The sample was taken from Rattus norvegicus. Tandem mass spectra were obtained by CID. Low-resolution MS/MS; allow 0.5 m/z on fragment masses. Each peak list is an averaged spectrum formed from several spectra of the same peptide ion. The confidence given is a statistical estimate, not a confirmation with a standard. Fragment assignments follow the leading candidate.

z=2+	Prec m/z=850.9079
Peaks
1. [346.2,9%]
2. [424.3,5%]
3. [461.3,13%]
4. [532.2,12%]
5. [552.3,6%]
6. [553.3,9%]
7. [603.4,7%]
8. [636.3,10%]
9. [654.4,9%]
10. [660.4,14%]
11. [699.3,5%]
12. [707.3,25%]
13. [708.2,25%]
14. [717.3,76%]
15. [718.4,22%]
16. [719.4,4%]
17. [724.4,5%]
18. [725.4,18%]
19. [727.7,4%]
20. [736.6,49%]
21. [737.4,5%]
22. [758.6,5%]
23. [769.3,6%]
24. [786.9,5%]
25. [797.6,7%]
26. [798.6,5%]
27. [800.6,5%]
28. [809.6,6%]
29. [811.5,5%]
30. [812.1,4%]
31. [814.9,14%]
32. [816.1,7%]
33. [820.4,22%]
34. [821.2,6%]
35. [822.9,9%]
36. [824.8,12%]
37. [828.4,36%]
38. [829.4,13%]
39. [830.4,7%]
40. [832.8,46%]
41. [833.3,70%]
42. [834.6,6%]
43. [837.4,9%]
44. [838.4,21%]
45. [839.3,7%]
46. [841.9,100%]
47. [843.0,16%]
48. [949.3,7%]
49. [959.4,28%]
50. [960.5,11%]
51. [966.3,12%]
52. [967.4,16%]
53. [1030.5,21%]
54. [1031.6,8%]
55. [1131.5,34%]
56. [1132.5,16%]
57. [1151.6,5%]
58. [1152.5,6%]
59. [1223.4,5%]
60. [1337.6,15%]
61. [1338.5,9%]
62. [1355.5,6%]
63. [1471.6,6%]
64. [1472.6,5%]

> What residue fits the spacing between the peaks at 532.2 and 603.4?
The residue matching the gap of 71.2 is alanine (A), residue mass 71.0.

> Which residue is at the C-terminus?
Lysine, K.

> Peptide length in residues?
A total of 18 residues.

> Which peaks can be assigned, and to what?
{"y3": 346.2, "y4": 461.3, "y5": 532.2, "b6-H2O": 552.3, "b6-NH3": 553.3, "y6": 603.4, "y7": 660.4, "y8-H2O": 699.3, "y8": 717.3, "y8 isotope": 718.4, "b8-H2O": 724.4, "b8-NH3": 725.4, "y16^2+": 736.6, "y17^2+": 786.9, "b9-H2O": 837.4, "b9-NH3": 838.4, "b9-NH3 isotope": 839.3, "precursor-H2O^2+": 841.9, "y10": 959.4, "y10 isotope": 960.5, "b10-NH3": 967.4, "y11": 1030.5, "y11 isotope": 1031.6, "y12": 1131.5, "y12 isotope": 1132.5, "b13-H2O": 1151.6, "b13-NH3": 1152.5, "b15-H2O": 1337.6, "b15": 1355.5, "y16": 1471.6, "y16 isotope": 1472.6}

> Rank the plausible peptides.
- QTGPGETALEGGAADQAK, probability 0.99

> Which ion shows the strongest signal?
Ion precursor-H2O^2+ is the peak at m/z 841.9: the whole peptide after loss of water.

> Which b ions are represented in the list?
b15.

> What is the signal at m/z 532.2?
m/z 532.2 = y5; the last 5 residues (ADQAK), charge 1+.